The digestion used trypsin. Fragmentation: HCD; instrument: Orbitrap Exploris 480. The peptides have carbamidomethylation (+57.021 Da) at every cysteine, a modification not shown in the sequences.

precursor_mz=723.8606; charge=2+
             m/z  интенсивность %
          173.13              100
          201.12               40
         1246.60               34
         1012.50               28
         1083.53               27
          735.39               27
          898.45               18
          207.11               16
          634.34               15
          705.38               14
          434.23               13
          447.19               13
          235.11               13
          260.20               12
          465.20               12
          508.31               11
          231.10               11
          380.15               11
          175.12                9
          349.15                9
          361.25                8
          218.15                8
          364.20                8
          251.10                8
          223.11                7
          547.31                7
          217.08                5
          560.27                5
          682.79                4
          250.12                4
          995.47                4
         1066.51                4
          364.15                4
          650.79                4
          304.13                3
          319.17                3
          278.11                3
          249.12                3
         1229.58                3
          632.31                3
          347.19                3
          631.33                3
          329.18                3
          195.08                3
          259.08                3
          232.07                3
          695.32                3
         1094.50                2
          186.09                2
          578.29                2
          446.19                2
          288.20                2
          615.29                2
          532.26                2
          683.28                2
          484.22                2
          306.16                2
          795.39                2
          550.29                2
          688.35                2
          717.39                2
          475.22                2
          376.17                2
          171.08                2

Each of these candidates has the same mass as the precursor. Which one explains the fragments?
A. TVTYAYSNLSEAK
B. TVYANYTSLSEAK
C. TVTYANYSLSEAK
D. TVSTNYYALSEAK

Choice B, TVYANYTSLSEAK. Matched b and y fragment ions: 7 for A, 10 for B, 8 for C and 7 for D.

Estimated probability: 99%
Assignments: {"173.13": "a2", "186.09": "int AN", "201.12": "b2", "207.11": "int YA-CO", "217.08": "int SE", "218.15": "y2", "235.11": "int YA", "250.12": "int NY-CO", "278.11": "int NY", "329.18": "y3-H2O", "349.15": "int YAN", "434.23": "y4", "547.31": "y5", "615.29": "y11-NH3++", "634.34": "y6", "735.39": "y7", "898.45": "y8", "1012.50": "y9", "1066.51": "y10-NH3", "1083.53": "y10", "1246.60": "y11"}